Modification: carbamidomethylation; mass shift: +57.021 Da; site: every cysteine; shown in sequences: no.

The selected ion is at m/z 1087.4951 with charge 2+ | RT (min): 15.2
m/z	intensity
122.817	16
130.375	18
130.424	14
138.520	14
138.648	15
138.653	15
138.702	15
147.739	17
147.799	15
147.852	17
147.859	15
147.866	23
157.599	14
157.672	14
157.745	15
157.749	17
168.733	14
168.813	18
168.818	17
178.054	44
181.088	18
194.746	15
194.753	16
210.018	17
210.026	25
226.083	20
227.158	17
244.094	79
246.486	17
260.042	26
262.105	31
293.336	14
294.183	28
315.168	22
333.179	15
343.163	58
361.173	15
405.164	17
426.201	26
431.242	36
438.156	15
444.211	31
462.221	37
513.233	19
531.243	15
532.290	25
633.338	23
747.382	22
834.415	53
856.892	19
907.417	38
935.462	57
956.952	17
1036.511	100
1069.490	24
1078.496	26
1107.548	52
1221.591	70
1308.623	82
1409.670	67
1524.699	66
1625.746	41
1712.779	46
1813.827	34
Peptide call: SSSVTSTDTSNATTSNTTHFK
Reliability: 99%
Mods: none; Precursor mass error: -0.7 ppm; Intensity explained: 65%; Bond coverage: 17 of 20; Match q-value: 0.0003; From protein: S-layer protein (KsCSTR_09970, A0A6G7GLF5); Location: 938-958; Termini: one end was not made by the enzyme
Ion assignments: b3-H2O 244.094 | b3 262.105 | y2 294.183 | a4 333.179 | b4-H2O 343.163 | b4 361.173 | internal TSTD 405.164 | y3 431.242 | b5-H2O 444.211 | b5 462.221 | b6-H2O 531.243 | y4 532.290 | y5 633.338 | y6 747.382 | y7 834.415 | y16^2 856.892 | y17^2 907.417 | y8 935.462 | y18^2 956.952 | y9 1036.511 | precursor-H2O^2 1078.496 | y10 1107.548 | y11 1221.591 | y12 1308.623 | y13 1409.670 | y14 1524.699 | y15 1625.746 | y16 1712.779 | y17 1813.827

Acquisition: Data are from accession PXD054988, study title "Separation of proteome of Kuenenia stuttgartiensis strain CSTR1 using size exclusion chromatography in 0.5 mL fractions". The sample analysed here came from Candidatus Kuenenia stuttgartensis. The sample: run type: fraction series; strain: CSTR1; material: cell extract; extract: size exclusion fraction F4 (0.5 mL); fraction: F4. The digest was prepared with trypsin. Mass spectrometer: Orbitrap Fusion. Fragmentation method: HCD.